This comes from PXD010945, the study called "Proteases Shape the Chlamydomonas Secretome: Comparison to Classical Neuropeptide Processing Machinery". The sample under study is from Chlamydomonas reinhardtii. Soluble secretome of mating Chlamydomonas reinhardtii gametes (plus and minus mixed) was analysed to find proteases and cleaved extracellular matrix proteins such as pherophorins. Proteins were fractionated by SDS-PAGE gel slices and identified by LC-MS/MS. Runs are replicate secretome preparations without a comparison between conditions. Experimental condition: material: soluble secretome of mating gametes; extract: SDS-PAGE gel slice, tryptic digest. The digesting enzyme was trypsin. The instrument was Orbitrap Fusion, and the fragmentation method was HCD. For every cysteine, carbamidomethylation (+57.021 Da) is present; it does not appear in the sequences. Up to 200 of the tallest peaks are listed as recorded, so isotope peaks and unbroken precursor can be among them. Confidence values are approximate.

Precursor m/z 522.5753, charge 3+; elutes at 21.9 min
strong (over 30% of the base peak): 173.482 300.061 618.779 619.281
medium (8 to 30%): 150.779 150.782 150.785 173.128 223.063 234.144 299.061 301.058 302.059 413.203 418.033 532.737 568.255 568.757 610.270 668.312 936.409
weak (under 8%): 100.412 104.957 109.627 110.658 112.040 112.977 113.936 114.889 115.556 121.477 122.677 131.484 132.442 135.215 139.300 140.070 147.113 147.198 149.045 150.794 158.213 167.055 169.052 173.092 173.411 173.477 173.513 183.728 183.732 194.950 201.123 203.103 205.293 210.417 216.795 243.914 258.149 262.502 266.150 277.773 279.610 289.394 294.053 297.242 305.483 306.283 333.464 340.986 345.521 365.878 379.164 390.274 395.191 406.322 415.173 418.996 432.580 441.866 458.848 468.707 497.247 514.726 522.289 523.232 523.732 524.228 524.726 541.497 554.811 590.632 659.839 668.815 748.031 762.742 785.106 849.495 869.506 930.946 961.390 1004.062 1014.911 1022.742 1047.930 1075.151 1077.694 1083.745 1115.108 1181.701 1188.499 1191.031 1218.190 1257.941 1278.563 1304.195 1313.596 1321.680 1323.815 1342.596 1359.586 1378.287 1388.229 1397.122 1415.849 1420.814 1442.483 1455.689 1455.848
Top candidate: ETVTAQSDHTVM(diox)SK
Match confidence: probable, 90%
Lower-ranked matches: -
Modified residues: dioxidation on M12
Monoisotopic mass: 1564.7039 Da
Error: +0.1 ppm
Explained intensity: 22%
Cleavages seen: 7 of 13
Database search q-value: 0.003
Protein's organism: Chlamydomonas reinhardtii
Measured neutral mass: 1564.704 Da
Residues the ladder does not order: E1-T2, S7-M12
Peak identities: y(1) at 147.11; a(2) at 203.10; y(2) at 234.14; y(3)-H2O at 379.16; b(4)-H2O at 413.20; y(8) 2+ at 468.71; y(9) 2+ at 532.74; y(10) 2+ at 568.26; y(10) 2+ isotope at 568.76; y(11)-NH3 2+ at 610.27; y(11) 2+ at 618.78; y(11) 2+ isotope at 619.28; y(12) 2+ at 668.31; y(12) 2+ isotope at 668.82; y(8) at 936.41